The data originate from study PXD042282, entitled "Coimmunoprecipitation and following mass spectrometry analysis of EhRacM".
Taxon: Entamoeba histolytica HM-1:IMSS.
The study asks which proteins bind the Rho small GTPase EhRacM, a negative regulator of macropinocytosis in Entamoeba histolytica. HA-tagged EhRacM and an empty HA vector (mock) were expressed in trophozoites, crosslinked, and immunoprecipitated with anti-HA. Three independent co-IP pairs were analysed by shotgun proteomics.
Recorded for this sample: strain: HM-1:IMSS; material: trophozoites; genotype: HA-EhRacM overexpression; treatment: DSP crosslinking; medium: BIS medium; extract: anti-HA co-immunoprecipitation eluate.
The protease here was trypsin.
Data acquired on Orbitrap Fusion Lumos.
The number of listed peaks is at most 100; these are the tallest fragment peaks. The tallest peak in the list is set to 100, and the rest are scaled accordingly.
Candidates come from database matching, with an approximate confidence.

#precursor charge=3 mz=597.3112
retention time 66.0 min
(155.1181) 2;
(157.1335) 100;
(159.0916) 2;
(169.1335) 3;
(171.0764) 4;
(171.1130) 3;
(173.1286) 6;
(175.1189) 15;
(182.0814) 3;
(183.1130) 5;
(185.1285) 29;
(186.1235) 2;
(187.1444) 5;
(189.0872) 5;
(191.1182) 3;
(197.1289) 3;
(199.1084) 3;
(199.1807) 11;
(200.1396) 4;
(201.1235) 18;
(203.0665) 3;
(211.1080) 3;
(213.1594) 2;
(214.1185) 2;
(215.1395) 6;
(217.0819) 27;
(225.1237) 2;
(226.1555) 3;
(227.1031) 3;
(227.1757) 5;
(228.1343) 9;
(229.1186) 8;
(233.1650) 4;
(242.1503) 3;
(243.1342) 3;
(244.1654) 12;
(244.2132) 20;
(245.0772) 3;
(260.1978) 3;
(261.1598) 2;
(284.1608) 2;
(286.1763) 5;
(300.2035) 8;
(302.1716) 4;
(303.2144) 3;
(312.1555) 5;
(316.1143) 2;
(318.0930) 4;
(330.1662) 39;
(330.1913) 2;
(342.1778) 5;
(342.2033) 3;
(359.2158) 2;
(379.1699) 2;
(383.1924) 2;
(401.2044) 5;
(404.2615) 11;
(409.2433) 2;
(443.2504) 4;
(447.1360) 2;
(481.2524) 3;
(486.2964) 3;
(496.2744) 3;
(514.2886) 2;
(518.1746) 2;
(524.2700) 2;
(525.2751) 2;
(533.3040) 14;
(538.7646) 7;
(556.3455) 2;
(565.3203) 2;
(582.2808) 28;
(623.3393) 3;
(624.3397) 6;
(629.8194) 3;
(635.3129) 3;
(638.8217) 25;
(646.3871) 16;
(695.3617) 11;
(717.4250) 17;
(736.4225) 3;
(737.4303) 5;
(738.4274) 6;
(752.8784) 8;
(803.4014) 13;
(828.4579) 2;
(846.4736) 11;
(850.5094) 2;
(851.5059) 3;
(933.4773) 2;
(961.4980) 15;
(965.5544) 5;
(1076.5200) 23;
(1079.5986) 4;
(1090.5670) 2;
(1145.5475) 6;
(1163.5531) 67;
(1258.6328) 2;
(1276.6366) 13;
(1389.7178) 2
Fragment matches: 175.1189 y1 | 303.2144 y2 | 404.2615 y3 | 533.3040 y4 | 646.3871 y5 | 717.4250 y6 | 359.2158 y6++ | 846.4736 y7 | 961.4980 y8 | 481.2524 y8++ | 1076.5200 y9 | 538.7646 y9++ | 1163.5531 y10 | 582.2808 y10++ | 1276.6366 y11 | 638.8217 y11++ | 1389.7178 y12 | 695.3617 y12++ | 752.8784 y13++ | 803.4014 y14++ | 185.1285 b2 | 286.1763 b3 | 401.2044 b4 | 514.2886 b5 | 828.4579 y7-H2O | 1145.5475 y10-H2O | 1258.6328 y11-H2O | 629.8194 y11-H2O++ | 383.1924 b4-H2O | 496.2744 b5-H2O | 157.1335 a2 | 173.1286 int LS-CO | 183.1130 int LS-H2O | 187.1444 int IT-CO | 189.0872 int TD-CO | 197.1289 int IT-H2O | 199.1807 int LL-CO | 201.1235 int LS | 203.0665 int SD | 215.1395 int IT | 217.0819 int TD | 225.1237 int LE-H2O | 227.1757 int LL | 229.1186 int DL | 243.1342 int LE | 245.0772 int DE | 312.1555 int ITD-H2O | 316.1143 int DEA | 318.0930 int SDD | 330.1662 int ITD | 342.2033 int DLL | 443.2504 int ITDL | 447.1360 int SDDE
Interpretation: AITDLLSDDEALETKR
Match confidence: 99%
Monoisotopic mass: 1788.9105 Da | Precursor mass error: +0.7 ppm | Matched intensity: 78% | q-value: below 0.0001 | Measured neutral mass: 1788.912 Da | Residues whose order the peaks leave open: A1-I2
Likely also present: INNLIVDYVK, 2+, precursor 595.84. Ions: 228.1343 b2 | 342.1778 b3 | 409.2433 y3 | 524.2700 y4 | 623.3393 y5 | 736.4225 y6